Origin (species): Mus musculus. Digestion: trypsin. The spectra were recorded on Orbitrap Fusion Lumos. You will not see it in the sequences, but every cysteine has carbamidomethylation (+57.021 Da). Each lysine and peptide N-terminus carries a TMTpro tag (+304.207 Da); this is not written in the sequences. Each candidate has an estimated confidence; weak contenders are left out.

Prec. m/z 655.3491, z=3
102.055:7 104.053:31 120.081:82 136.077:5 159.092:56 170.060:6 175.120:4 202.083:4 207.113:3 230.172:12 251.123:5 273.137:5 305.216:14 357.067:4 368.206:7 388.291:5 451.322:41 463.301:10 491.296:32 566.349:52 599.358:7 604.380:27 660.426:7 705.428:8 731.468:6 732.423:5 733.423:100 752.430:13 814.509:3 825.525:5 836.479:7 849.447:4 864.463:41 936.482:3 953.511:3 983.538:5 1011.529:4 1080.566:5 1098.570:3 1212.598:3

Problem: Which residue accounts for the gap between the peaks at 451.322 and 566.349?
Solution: Between the peaks lies a gap of 115.027, matching aspartate (D), for which the residue mass is 115.027.

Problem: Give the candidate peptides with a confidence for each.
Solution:
1. WLEMFSNWDK (0.99)

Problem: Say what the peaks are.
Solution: 102.055 is E immonium, 104.053 is M immonium, 120.081 is F immonium, 159.092 is W immonium, 202.083 is internal SN, 305.216 is intact tag, 368.206 is y3-NH3(2+), 451.322 is y1, 463.301 is a1, 491.296 is b1, 566.349 is y2, 604.380 is b2, 705.428 is a3, 733.423 is b3, 752.430 is y3, 849.447 is y4-NH3, 864.463 is b4, 936.482 is y5-NH3, 953.511 is y5, 983.538 is a5, 1011.529 is b5, 1098.570 is b6